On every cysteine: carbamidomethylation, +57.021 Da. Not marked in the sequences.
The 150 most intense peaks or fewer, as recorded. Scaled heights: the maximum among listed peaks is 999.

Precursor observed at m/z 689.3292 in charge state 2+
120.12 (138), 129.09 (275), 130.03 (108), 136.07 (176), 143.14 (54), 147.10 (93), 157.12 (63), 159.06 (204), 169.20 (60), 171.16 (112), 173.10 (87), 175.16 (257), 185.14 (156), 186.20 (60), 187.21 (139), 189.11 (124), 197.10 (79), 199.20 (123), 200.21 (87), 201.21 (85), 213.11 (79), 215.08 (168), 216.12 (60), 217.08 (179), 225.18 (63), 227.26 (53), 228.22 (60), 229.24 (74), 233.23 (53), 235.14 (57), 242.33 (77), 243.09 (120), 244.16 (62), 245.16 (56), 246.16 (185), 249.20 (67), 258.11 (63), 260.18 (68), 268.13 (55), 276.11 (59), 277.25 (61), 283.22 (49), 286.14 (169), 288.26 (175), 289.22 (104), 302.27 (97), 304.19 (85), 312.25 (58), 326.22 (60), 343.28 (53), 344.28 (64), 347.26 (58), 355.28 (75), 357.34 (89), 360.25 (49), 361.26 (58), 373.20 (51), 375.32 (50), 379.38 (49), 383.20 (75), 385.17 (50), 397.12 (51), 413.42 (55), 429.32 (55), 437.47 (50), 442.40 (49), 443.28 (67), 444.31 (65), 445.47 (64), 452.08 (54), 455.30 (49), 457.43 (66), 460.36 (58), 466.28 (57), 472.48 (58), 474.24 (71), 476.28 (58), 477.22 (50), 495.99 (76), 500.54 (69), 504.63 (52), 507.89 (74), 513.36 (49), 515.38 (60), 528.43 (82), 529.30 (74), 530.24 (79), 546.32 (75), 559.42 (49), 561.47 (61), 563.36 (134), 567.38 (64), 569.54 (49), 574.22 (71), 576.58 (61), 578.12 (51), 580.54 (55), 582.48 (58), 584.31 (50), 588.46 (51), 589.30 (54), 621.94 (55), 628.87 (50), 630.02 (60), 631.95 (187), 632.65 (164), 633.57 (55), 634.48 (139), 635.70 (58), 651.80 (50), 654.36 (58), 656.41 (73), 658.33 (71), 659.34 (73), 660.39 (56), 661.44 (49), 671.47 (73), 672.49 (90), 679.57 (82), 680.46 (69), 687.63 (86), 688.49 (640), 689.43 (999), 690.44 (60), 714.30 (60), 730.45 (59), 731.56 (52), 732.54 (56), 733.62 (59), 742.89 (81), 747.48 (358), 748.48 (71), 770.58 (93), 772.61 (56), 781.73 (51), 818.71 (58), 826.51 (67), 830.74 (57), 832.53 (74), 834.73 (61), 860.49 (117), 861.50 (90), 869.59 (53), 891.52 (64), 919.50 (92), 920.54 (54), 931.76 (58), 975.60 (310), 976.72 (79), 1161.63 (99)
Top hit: SESVDIDATVDAR
How sure: near certain
Formula: C55H92N16O25
Monoisotopic mass: 1376.6420 Da
Precursor mass error: +1.4 ppm
Intensity explained: 20%
Neutral mass: 1376.644 Da
Order not shown by the fragments: S1-E2
Assigned peaks:
ion	m/z
y1	175.16
a2	189.11
b2-H2O	199.20
b2	217.08
y2-H2O	228.22
y2	246.16
a3	276.11
b3-H2O	286.14
b3	304.19
y3	361.26
b4-H2O	385.17
y4	460.36
y5	561.47
y6	632.65
y6 isotope	633.57
y7	747.48
y7 isotope	748.48
y8	860.49
y9	975.60
y9 isotope	976.72
y11	1161.63

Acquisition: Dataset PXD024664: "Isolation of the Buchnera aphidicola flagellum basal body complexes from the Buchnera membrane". The sample comes from Buchnera aphidicola str. APS (Acyrthosiphon pisum). Experimental condition: strain: APS (symbiont of Acyrthosiphon pisum); material: Buchnera cells isolated from pea aphids; host: Acyrthosiphon pisum line LSR1, 4th instar. Proteins were proteolysed with trypsin. Recorded on Orbitrap Fusion. The fragment scans are low resolution (about ±0.5 m/z).